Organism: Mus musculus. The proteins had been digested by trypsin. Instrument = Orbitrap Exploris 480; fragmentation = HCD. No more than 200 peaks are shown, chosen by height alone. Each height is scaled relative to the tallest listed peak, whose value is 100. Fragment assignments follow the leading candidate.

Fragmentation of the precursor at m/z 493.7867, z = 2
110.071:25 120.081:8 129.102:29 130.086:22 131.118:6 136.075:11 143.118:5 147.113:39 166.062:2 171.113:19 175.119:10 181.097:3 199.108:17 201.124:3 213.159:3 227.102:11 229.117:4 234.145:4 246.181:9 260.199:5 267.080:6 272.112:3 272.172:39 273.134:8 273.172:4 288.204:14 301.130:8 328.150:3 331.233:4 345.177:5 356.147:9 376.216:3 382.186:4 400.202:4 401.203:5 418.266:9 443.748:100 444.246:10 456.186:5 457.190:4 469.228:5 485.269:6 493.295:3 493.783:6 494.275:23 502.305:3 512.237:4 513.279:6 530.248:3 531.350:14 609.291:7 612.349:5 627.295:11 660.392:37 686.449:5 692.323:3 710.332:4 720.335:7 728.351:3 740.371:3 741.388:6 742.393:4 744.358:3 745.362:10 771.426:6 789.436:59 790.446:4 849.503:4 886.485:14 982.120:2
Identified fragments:
147.11 y1 +K
246.18 y2 +V
686.45 y6
849.50 y7 +Y
301.13 b2 +HY
400.20 b3 +V
513.28 b4 +L
612.35 b5 +V
741.39 b6 +E
129.10 y1-H2O
130.09 y1-NH3
382.19 b3-H2O
273.13 a2
485.27 p-NH3 2+
110.07 H immonium
136.08 Y immonium
742.39 b6 M+1
Likeliest peptide: HYVLVEVK, probability 99%
Modifications: none
Precursor error: -0.8 ppm
Intensity explained: 26%
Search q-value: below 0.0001
From protein: Unconventional myosin-IXb (Myo9b, Q9QY06)
Protein positions: 62-69
Order not shown by the fragments: none